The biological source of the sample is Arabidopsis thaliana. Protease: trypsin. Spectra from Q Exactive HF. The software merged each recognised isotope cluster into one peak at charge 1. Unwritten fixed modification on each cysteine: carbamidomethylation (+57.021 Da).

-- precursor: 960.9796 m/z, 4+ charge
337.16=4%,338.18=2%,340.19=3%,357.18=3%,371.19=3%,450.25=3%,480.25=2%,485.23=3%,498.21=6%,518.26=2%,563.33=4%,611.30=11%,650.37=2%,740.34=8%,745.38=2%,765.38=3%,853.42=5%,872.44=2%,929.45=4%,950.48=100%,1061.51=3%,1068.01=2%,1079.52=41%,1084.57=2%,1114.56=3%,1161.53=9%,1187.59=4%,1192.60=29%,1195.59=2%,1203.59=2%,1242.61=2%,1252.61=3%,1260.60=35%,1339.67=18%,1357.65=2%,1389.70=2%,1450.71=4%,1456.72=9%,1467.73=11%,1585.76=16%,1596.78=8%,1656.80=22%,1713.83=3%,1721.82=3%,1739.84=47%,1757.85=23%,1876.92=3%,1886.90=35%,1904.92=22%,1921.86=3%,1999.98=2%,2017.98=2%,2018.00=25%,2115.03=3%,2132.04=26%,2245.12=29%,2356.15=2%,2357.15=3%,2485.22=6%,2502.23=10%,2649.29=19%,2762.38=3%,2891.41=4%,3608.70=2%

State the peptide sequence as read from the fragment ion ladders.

The precursor ion at m/z 960.9796 carries charge 4+, so its neutral mass is 3839.889 Da.

From a start of water plus a proton (19.018), the y ions read from the C-terminal end:
y2 338.18: +319.16 = possibly R + Y (order not shown)
y3 498.21: +160.03 = C(+57.02)
y4 611.30: +113.09 = L/I
y5 740.34: +129.04 = E
y6 853.42: +113.08 = L/I
y7 950.48: +97.06 = P
y8 1079.52: +129.04 = E
y9 1192.60: +113.08 = L/I
y10 1339.67: +147.07 = F
y11 1467.73: +128.06 = Q
y12 1596.78: +129.05 = E
Step from the last y ion to MH+: 2244.12 = a gap, not read here

b fragments, read from the N-terminus, starting with one proton (1.007):
b ion 337.16: +336.15 = a gap, not read here
b ion 450.25: +113.09 = L/I
b ion 563.33: +113.08 = L/I
b ion 650.37: +87.04 = S
b ion 765.38: +115.01 = a mass that would fit D
b ion 1161.53: +396.15 = a gap, not read here
b ion 1260.60: +99.07 = V
b ion 1357.65: +97.05 = P
b ion 1456.72: +99.07 = V
b ion 1585.76: +129.04 = E
b ion 1656.80: +71.04 = A
b ion 1757.85: +101.05 = T
b ion 1904.92: +147.07 = F
b ion 2018.00: +113.08 = L/I
b ion 2132.04: +114.04 = N
b ion 2245.12: +113.08 = L/I
b ion 2502.23: +257.11 = possibly A + W, or E + Q (order not shown)
b ion 2649.29: +147.06 = F
b ion 2762.38: +113.09 = L/I
b ion 2891.41: +129.03 = E

These steps get as far as [336.15 Da]LLS[115.01 Da][396.15 Da]VPVEATFLNLEQFLEPLELC[319.16 Da], leaving the gaps open. Mass does not tell L from I, so L stands for either.

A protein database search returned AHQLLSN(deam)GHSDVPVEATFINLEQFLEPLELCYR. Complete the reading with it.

336.15 = AHQ (calculated 336.155)
115.01 = N(deam) (calculated 115.027)
396.15 = GHSD (calculated 396.139)
319.16 = YR (calculated 319.164)
Total: 3839.883 Da calculated, 3839.889 Da from the precursor.

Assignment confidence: confident, 98%
Identified fragments:
y2: 338.18
y3: 498.21
y4: 611.30
y5: 740.34
y6: 853.42
y7: 950.48
y8: 1079.52
y9: 1192.60
y10: 1339.67
y11: 1467.73
y12: 1596.78
b3: 337.16
b4: 450.25
b5: 563.33
b6: 650.37
b7: 765.38
b11: 1161.53
b12: 1260.60
b13: 1357.65
b14: 1456.72
b15: 1585.76
b16: 1656.80
b17: 1757.85
b18: 1904.92
b19: 2018.00
b20: 2132.04
b21: 2245.12
b22++: 1187.59
b23: 2502.23
b24: 2649.29
b25: 2762.38
b26: 2891.41
y8-H2O: 1061.51
y11-NH3: 1450.71
y23-NH3++: 1389.70
y32-NH3++: 1876.92
b17-H2O: 1739.84
b18-H2O: 1886.90
b19-H2O: 1999.98
b20-NH3: 2115.03
b22-H2O: 2356.15
b22-NH3: 2357.15
b23-NH3: 2485.22
LEP internal: 340.19
NLE internal: 357.18
LEQ internal: 371.19
NLEQ internal: 485.23